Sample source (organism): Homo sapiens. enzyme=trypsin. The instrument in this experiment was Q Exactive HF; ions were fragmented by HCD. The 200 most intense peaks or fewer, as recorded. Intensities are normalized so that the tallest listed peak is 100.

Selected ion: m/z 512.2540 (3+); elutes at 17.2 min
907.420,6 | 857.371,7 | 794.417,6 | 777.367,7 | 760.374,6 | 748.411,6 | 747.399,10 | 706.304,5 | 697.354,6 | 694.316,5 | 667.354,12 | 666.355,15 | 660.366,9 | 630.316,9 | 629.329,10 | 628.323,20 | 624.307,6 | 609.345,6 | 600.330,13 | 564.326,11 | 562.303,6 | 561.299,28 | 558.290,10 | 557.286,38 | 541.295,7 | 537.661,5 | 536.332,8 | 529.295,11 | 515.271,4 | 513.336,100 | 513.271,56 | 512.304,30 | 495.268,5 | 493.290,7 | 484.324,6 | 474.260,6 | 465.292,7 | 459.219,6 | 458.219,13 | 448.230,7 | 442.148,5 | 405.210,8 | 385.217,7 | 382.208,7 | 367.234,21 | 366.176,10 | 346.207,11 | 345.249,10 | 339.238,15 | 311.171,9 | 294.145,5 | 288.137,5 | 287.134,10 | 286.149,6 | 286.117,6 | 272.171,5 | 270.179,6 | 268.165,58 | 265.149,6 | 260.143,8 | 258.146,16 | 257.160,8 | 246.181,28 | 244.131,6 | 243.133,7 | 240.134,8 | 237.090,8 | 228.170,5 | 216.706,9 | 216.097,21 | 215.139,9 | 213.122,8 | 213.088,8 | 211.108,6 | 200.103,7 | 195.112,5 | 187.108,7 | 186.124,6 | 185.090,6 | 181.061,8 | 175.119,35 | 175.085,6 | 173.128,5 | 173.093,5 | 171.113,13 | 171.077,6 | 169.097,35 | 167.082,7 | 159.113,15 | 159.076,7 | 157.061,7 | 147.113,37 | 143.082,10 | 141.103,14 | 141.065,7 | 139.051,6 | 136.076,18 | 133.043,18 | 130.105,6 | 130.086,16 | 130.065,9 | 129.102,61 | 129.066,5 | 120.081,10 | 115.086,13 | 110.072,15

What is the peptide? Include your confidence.
M[+15.9949]RPGVAC[+57.0215]SVSQAQK - firm, 99%

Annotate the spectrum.
y(1)-H2O	129.102
y(1)-NH3	130.086
y(1)-H2O iso1	130.105
imm. C(cam)	133.043
y(1)	147.113
y(2)-H2O	257.160
y(2)-NH3	258.146
SQA internal	287.134
y(3)	346.207
b(4)	458.219
b(4) iso1	459.219
b(5)-CH4SO	493.290
a(5)	529.295
b(5)	557.286
b(5) iso1	558.290
y(5)	561.299
y(5) iso1	562.303
b(6)-CH4SO	564.326
a(6)	600.330
b(6)	628.323
b(6) iso1	629.329
y(6)	660.366
y(7)	747.399
b(8)-H2O	857.371